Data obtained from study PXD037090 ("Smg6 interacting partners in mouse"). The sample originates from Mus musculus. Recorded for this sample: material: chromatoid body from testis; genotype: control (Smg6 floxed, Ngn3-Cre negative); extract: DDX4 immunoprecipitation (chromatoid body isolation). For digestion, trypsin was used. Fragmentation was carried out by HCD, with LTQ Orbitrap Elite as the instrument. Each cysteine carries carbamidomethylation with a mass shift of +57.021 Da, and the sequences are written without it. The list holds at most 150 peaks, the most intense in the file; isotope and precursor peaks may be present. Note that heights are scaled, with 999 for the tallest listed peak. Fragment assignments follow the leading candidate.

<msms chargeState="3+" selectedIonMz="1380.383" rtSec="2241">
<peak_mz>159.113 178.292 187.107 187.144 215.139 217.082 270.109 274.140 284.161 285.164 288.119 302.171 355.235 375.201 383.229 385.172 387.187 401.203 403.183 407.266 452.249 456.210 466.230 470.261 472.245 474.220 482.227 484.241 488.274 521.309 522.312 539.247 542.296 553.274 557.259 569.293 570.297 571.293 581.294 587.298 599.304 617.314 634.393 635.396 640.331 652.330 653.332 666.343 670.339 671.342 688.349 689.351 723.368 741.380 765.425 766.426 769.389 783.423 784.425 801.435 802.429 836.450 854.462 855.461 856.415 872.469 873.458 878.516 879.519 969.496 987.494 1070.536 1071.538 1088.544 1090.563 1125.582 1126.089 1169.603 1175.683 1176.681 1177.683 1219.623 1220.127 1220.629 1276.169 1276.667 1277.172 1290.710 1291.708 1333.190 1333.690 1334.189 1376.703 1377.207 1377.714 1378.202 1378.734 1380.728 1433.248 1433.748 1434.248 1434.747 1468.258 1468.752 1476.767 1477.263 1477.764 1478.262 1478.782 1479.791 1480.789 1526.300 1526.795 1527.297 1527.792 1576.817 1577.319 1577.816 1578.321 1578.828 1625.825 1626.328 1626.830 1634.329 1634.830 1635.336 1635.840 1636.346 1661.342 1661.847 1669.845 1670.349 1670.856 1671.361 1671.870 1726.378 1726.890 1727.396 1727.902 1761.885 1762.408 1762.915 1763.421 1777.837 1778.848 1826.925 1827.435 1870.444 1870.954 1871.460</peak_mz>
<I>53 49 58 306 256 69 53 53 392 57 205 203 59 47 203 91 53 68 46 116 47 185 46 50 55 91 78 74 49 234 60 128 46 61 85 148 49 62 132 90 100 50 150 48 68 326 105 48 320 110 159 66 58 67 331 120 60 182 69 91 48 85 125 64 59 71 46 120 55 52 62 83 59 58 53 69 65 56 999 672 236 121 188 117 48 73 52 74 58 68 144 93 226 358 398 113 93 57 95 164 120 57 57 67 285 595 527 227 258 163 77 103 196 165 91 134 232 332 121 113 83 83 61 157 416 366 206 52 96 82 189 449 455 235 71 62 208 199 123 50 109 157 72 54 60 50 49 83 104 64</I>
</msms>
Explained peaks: y3 +FLK (407.266), y4 +N (521.309), y5 +L (634.393), y6 +M (765.425), y7 +L (878.516), y10 +PSL (1175.683), y11 +D (1290.710), y20++ (1125.582), y22++ +ST (1219.623), y23++ +L (1276.169), y24++ +N (1333.190), y25++ +S (1376.703), y26++ +L (1433.248), y27++ +S (1476.767), y28++ +V (1526.300), y29++ +T (1576.817), y30++ +D (1634.329), y31++ +A (1669.845), y32++ +L (1726.378), b2 +TL (215.139), b3 +S (302.171), b5 +VS (488.274), b6 +E (617.314), b7 +A (688.349), b8 +L (801.435), b9 +A (872.469), b10 +D (987.494), b11 +T (1088.544), y27-NH3++ (1468.258), y30-NH3++ (1625.825), y31-NH3++ (1661.342), b3-H2O (284.161), b4-H2O (383.229), b5-H2O (470.261), b6-H2O (599.304), b7-H2O (670.339), b8-H2O (783.423), b9-H2O (854.462), b10-H2O (969.496), b11-H2O (1070.536), b12-H2O (1169.603), a2 (187.144), internal SV-CO (159.113), internal SV (187.107), internal SE (217.082), internal SEA-H2O (270.109), internal SVS (274.140), internal SEA (288.119), internal LNF (375.201), internal VSEA (387.187), internal SEAL (401.203), internal SVSE (403.183), internal DTEK (474.220), internal PSLLM (542.296), b3-H2O iso1 (285.164), y4 iso1 (522.312), y5 iso1 (635.396), b7-H2O iso1 (671.342), b7 iso1 (689.351), y6 iso1 (766.426), b8-H2O iso1 (784.425), b9-H2O iso1 (855.461), y7 iso1 (879.519), b11-H2O iso1 (1071.538), y20++ iso1 (1126.089), y10 iso1 (1176.681), y10 iso2 (1177.683), y22++ iso1 (1220.127), y22++ iso2 (1220.629), y23++ iso1 (1276.667), y23++ iso2 (1277.172), y11 iso1 (1291.708), y24++ iso1 (1333.690), y24++ iso2 (1334.189), y25++ iso1 (1377.207), y25++ iso2 (1377.714), y26++ iso1 (1433.748), y26++ iso2 (1434.248), y26++ iso3 (1434.747), y27-NH3++ iso1 (1468.752), y27++ iso1 (1477.263), y27++ iso2 (1477.764), y27++ iso3 (1478.262), y28++ iso1 (1526.795), y28++ iso2 (1527.297), y28++ iso3 (1527.792), y29++ iso1 (1577.319), y29++ iso2 (1577.816), y29++ iso3 (1578.321), y30-NH3++ iso1 (1626.328), y30-NH3++ iso2 (1626.830), y30++ iso1 (1634.830), y30++ iso2 (1635.336), y30++ iso3 (1635.840), y31-NH3++ iso1 (1661.847), y31++ iso1 (1670.349), y31++ iso2 (1670.856), y31++ iso3 (1671.361), y32++ iso1 (1726.890), y32++ iso2 (1727.396), y32++ iso3 (1727.902)
Peptide: TLSVSEALADTVSLSNLSTAQDTEKVTSDPSLLMLNFLK, firm
Mods: none
Calculated mass: 4138.1243 Da
Matched intensity: 79%
Cleavages seen: 23 of 38
From protein: Tudor domain-containing protein 6 (Tdrd6, P61407)
Stretches of unproven order: T1-L2, V4-S5, S18-T19, A20-S28, P30-L32, F37-K39